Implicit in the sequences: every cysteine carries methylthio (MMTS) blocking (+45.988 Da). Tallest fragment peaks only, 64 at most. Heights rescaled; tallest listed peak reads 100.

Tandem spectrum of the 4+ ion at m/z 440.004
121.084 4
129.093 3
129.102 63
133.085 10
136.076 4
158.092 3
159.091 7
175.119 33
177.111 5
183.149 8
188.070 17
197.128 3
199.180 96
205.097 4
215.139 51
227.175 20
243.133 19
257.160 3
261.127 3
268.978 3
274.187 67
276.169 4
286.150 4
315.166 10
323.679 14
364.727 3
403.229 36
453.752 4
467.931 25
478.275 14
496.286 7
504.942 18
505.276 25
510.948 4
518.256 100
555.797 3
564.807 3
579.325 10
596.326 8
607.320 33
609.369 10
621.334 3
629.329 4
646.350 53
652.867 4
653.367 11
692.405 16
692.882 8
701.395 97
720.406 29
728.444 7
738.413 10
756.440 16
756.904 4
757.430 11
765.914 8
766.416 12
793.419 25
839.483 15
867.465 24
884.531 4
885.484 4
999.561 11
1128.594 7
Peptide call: LIEPLRELFKDEVR
Estimated confidence: secure, 99%
Competing matches: n/a
Formula: C80H133N21O23 | Theoretical neutral mass: 1755.9883 Da | Explained intensity: 65% | Bonds covered: 11 of 13 | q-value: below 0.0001 | Species: Saccharomyces cerevisiae | Observed mass: 1755.987 Da
What each peak is: 158.092 [y1-NH3], 175.119 [y1], 199.180 [a2], 215.139 [internal IE-CO], 227.175 [b2], 243.133 [internal IE], 257.160 [y2-NH3], 274.187 [y2], 276.169 [internal FK], 286.150 [internal RE], 315.166 [y5-NH3^2], 323.679 [y5^2], 403.229 [y3], 453.752 [y7^2], 467.931 [y11^3], 496.286 [internal EPLR], 510.948 [y12^3], 518.256 [y4], 596.326 [y9^2], 609.369 [internal PLREL], 629.329 [y5-NH3], 646.350 [y5], 652.867 [y10^2], 692.882 [y11-NH3^2], 701.395 [y11^2], 756.440 [internal PLRELF], 756.904 [y12-H2O^2], 765.914 [y12^2], 766.416 [y12^2 iso1], 793.419 [y6]

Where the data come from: Biological source: Saccharomyces cerevisiae. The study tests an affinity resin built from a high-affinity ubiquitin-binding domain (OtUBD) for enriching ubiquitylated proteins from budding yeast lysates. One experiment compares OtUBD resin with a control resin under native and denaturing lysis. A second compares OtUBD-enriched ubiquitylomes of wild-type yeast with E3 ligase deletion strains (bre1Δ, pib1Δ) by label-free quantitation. Experimental condition: material: whole cell lysate, affinity pulldown eluate; medium: YPD; time: mid-exponential phase. Protease used: trypsin. These spectra were measured on Q Exactive.